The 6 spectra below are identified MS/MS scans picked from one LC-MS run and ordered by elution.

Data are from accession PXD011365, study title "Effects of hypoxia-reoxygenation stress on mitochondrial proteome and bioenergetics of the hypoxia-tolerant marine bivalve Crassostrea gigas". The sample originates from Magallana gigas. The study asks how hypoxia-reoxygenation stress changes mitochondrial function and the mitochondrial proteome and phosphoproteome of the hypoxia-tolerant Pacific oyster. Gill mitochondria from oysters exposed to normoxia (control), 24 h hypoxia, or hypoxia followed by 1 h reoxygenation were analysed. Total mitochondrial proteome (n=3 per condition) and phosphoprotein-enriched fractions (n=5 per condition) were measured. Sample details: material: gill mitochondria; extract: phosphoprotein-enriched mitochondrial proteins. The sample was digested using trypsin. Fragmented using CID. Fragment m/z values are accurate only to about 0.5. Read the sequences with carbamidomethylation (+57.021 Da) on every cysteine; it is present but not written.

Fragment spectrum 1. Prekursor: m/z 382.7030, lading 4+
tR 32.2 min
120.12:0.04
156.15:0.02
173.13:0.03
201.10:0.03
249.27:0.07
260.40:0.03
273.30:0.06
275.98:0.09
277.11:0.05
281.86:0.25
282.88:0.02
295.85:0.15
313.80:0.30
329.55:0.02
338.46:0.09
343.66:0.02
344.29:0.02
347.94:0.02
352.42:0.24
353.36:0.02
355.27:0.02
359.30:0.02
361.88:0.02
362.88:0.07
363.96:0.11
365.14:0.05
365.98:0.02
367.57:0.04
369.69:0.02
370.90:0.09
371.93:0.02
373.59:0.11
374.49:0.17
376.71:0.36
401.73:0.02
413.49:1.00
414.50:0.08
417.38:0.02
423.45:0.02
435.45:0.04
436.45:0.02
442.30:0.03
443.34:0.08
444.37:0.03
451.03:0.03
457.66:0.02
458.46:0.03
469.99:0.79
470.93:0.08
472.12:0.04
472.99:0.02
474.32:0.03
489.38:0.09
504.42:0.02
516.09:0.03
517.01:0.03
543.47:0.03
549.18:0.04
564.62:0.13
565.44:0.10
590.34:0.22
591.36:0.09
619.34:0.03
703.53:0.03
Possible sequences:
1. NKEAFIVNDVHNK, confident, 99%
Chemical formula: C67H106N20O21 | Calculated monoisotopic mass: 1526.7841 Da | Cleavages seen: 4 of 12 | Order taken from the database: N1-A4, N8-K13
Peak labels: 363.96 (y6^2+) | 413.49 (y7^2+) | 275.98 (y7^3+) | 469.99 (y8^2+) | 313.80 (y8^3+) | 543.47 (y9^2+) | 443.34 (b4) | 590.34 (b5) | 295.85 (b5^2+) | 352.42 (b6^2+) | 120.12 (F immonium) | 591.36 (b5 M+1)

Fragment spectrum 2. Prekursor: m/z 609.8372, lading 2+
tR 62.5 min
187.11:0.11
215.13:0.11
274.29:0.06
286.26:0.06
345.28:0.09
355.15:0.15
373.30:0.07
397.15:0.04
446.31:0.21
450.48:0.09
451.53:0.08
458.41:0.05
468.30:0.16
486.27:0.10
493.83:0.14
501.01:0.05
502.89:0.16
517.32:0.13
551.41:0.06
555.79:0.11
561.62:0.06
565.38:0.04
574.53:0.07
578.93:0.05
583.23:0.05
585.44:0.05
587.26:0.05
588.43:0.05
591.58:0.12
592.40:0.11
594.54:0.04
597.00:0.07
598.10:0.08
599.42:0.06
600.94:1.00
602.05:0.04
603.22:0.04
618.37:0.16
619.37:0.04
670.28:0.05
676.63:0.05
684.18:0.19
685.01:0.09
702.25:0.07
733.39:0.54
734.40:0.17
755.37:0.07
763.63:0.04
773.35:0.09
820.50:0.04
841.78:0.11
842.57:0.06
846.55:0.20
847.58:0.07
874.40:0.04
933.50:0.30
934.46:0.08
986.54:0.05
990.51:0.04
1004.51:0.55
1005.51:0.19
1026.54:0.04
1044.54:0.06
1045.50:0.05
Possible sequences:
1. TLASLDTATAVR, confident, 99%
Chemical formula: C51H91N15O19 | Calculated monoisotopic mass: 1217.6616 Da | Cleavages seen: 10 of 11 | Order taken from the database: T1-L2
Peak labels: 274.29 (y2) | 345.28 (y3) | 446.31 (y4) | 517.32 (y5) | 618.37 (y6) | 733.39 (y7) | 846.55 (y8) | 933.50 (y9) | 1004.51 (y10) | 502.89 (y10^2+) | 215.13 (b2) | 286.26 (b3) | 373.30 (b4) | 486.27 (b5) | 702.25 (b7) | 773.35 (b8) | 874.40 (b9) | 1044.54 (b11) | 986.54 (y10-H2O) | 493.83 (y10-H2O^2+) | 355.15 (b4-H2O) | 468.30 (b5-H2O) | 583.23 (b6-H2O) | 755.37 (b8-H2O) | 1026.54 (b11-H2O) | 187.11 (a2) | 600.94 (precursor-H2O^2+) | 619.37 (y6 M+1) | 734.40 (y7 M+1) | 847.58 (y8 M+1) | 934.46 (y9 M+1) | 1005.51 (y10 M+1) | 1045.50 (b11 M+1)

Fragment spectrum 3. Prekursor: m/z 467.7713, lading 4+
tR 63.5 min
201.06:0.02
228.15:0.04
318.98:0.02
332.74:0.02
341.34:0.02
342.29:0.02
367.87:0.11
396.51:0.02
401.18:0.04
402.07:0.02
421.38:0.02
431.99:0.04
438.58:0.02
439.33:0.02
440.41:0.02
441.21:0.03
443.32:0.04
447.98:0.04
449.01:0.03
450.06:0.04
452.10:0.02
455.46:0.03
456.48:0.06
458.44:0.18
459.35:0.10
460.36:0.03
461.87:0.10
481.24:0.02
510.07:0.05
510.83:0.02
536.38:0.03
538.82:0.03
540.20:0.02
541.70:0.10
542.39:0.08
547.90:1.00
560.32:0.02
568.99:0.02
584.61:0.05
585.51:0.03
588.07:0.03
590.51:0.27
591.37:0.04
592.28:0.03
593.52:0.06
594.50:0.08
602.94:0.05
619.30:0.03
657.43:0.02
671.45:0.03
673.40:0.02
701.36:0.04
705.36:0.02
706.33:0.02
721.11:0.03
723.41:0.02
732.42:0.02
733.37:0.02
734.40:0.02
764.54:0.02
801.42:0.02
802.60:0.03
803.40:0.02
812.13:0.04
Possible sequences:
1. VKLSVHQFKPEDITVK, confident, 99%
Chemical formula: C86H142N22O24 | Calculated monoisotopic mass: 1867.0567 Da | Cleavages seen: 5 of 15 | Order taken from the database: L3-V5, F8-K16
Peak labels: 538.82 (y9^2+) | 602.94 (y10^2+) | 671.45 (y11^2+) | 547.90 (y14^3+) | 590.51 (y15^3+) | 541.70 (b14^3+ or y14-H2O^3+)

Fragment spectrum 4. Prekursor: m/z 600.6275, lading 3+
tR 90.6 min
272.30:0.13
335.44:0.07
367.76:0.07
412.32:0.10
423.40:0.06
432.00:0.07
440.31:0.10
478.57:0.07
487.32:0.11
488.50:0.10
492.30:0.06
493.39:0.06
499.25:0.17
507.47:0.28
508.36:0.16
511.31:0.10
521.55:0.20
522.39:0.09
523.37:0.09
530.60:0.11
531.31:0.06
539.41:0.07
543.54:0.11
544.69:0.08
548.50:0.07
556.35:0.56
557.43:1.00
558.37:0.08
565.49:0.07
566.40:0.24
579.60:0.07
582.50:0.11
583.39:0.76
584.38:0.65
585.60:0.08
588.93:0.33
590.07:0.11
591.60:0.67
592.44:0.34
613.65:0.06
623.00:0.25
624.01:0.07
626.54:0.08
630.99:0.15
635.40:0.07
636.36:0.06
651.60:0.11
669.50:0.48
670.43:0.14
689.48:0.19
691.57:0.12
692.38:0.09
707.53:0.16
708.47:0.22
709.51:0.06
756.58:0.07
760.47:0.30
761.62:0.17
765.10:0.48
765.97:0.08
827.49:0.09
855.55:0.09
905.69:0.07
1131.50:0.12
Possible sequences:
1. VNGEDCAVQSAIGNLPR, fairly confident, 90%
Chemical formula: C73H122N24O27S | Calculated monoisotopic mass: 1798.8632 Da | Cleavages seen: 8 of 16 | Order taken from the database: V1-V8, P16-R17
Peak labels: 272.30 (y2) | 499.25 (y4) | 556.35 (y5) | 669.50 (y6) | 335.44 (y6^2+) | 827.49 (y8) | 423.40 (b8^2+) | 530.60 (b10^2+) | 1131.50 (b11) | 566.40 (b11^2+) | 623.00 (b12^2+) | 651.60 (b13^2+) | 708.47 (b14^2+) | 765.10 (b15^2+) | 539.41 (y5-NH3) | 557.43 (b11-H2O^2+) | 487.32 (b9^2+ or a5) | 670.43 (y6 M+1)

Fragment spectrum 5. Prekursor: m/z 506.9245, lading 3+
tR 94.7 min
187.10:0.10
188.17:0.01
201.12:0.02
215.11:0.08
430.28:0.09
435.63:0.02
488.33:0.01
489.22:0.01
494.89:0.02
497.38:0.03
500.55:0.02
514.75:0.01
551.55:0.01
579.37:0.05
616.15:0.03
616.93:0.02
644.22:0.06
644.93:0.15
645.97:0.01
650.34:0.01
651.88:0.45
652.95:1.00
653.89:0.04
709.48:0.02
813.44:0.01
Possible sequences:
1. TLFESYKNDVFR, fairly confident, 90%
Chemical formula: C70H103N17O21 | Calculated monoisotopic mass: 1517.7514 Da | Cleavages seen: 2 of 11 | Order taken from the database: T1-L2, E4-R12
Peak labels: 579.37 (y9^2+) | 652.95 (y10^2+) | 215.11 (b2) | 187.10 (a2)

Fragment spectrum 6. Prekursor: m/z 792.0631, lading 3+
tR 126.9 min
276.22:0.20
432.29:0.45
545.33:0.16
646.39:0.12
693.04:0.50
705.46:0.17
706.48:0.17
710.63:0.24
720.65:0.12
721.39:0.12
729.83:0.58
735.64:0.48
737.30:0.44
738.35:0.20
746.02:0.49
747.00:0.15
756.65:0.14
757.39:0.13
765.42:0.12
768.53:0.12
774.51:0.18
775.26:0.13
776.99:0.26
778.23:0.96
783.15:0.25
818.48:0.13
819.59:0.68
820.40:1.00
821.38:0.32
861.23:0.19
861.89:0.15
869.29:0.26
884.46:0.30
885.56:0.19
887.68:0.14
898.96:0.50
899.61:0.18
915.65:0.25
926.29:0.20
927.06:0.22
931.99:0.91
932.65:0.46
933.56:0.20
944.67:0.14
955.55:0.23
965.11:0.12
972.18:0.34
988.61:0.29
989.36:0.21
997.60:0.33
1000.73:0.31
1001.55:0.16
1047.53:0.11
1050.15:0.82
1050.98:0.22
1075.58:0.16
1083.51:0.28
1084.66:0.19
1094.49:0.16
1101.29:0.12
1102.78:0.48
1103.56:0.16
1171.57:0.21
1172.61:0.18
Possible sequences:
1. AVPIEQVFAQDENIDCIGVTR, confident, 99%
Chemical formula: C102H164N28O35S | Calculated monoisotopic mass: 2373.1635 Da | Cleavages seen: 14 of 20 | Order taken from the database: A1-V2, P3-I4, E5-V7, D11-E12, T20-R21
Peak labels: 276.22 (y2) | 432.29 (y4) | 545.33 (y5) | 705.46 (y6) | 820.40 (y7) | 1047.53 (y9) | 646.39 (y11^2+) | 710.63 (y12^2+) | 746.02 (y13^2+) | 819.59 (y14^2+) | 997.60 (y17^2+) | 1102.78 (y19^2+) | 737.30 (b7) | 884.46 (b8) | 955.55 (b9) | 1083.51 (b10) | 721.39 (b13^2+) | 778.23 (b14^2+) | 915.65 (b16^2+) | 972.18 (b17^2+) | 1000.73 (b18^2+) | 1050.15 (b19^2+) | 988.61 (y17-H2O^2+) | 738.35 (b7 M+1) | 821.38 (y7 M+1) | 885.56 (b8 M+1) | 1084.66 (b10 M+1)